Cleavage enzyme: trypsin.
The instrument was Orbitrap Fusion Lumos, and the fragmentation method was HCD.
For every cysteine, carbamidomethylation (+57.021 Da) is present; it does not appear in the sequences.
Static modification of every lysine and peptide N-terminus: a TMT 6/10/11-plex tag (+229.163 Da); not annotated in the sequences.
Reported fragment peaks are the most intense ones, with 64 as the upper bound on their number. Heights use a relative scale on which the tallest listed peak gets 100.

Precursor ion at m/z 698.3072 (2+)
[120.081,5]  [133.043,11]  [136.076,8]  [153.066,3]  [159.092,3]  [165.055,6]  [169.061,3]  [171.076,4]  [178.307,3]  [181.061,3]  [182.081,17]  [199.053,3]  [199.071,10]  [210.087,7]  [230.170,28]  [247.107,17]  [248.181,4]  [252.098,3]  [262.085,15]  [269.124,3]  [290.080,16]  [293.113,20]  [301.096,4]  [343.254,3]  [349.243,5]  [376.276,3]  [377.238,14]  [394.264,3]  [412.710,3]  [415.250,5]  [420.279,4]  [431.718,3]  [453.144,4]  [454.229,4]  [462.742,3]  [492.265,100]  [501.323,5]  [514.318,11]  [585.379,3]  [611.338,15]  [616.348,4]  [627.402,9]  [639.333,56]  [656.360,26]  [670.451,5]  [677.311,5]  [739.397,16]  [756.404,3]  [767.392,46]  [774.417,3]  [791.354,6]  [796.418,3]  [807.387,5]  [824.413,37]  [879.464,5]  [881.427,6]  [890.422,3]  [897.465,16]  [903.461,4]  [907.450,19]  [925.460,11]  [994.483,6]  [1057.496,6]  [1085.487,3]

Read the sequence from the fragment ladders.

Precursor m/z 698.3072 at 2+ works out to 1394.600 Da neutral mass.

b series, N-terminal end first, starting from the mass of a proton (1.007):
b1 377.238: +376.231 = F with the terminal +229.16
b2 492.265: +115.027 = D
b3 639.333: +147.068 = F
b4 767.392: +128.059 = Q
b5 824.413: +57.021 = G
b6 925.460: +101.047 = T
b7 1085.487: +160.027 = C(+57.02)
Remaining mass between the last b ion and MH+ - H2O: 292.11 = a gap that fits E + Y (order open)

Putting the steps together: FDFQGTC(292.11 Da). This is not a full sequence.

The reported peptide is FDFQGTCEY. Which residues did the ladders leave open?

EY weighs 292.106, for the gap of 292.11.
Total: 1394.602 Da calculated, 1394.600 Da from the precursor.

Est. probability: 99%
Fragment assignments: {"imm. F": 120.081, "imm. C(cam)": 133.043, "imm. Y": 136.076, "y1": 182.081, "cleaved tag": 230.170, "int TC": 262.085, "int CE": 290.080, "y2-H2O": 293.113, "a1": 349.243, "b1": 377.238, "y3-H2O": 453.144, "b2": 492.265, "a3": 611.338, "b3": 639.333, "a4": 739.397, "b4": 767.392, "a5": 796.418, "b5-NH3": 807.387, "b5": 824.413, "a6": 897.465, "b6-H2O": 907.450, "b6": 925.460, "a7": 1057.496, "b7": 1085.487}